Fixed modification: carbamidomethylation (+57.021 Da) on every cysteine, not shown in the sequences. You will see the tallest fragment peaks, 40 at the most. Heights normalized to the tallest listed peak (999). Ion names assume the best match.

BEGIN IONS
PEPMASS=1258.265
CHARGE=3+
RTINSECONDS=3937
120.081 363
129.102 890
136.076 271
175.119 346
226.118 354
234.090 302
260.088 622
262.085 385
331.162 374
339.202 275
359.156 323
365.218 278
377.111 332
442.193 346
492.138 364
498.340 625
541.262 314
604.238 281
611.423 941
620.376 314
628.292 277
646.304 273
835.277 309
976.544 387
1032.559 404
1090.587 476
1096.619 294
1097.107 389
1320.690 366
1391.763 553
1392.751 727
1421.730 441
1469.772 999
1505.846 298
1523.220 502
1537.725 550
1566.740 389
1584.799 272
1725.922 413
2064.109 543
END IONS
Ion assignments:
m/z 175.12: y1 +R
m/z 498.34: y4 +PIL
m/z 611.42: y5 +L
m/z 976.54: y8 +SYD
m/z 1392.75: y12
m/z 1505.85: y13 +I
m/z 1725.92: y15 +GY
m/z 2064.11: y18 +PQL
m/z 1032.56: y18(2+)
m/z 1096.62: y19(2+) +K
m/z 1320.69: y23(2+)
m/z 1469.77: y26(2+) +PSN
m/z 1584.80: y28(2+) +DD
m/z 262.09: b2 +CT
m/z 377.11: b3 +D
m/z 492.14: b4 +N(+0.98)
m/z 835.28: b7 +LDD
m/z 234.09: a2
m/z 226.12: internal PQ
m/z 339.20: internal PQL
m/z 136.08: imm Y
Interpretation: CTDN(+0.98)LDDPSNADVYKPQLGYISTLN(+0.98)SYDLPILR (leaning) or CTDN(+0.98)LDDPSNADVYKPQ(+0.98)LGYISTLNSYDLPILR (doubtful)
The site of the modification is ambiguous.
Precursor neutral mass: 3771.773 Da

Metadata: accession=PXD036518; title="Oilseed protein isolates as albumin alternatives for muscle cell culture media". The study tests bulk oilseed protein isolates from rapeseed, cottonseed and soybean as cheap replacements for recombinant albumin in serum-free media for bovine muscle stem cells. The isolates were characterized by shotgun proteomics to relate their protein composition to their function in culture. Digestion was done with trypsin. Peptides were fragmented with HCD and the spectra were recorded on Orbitrap Exploris 480.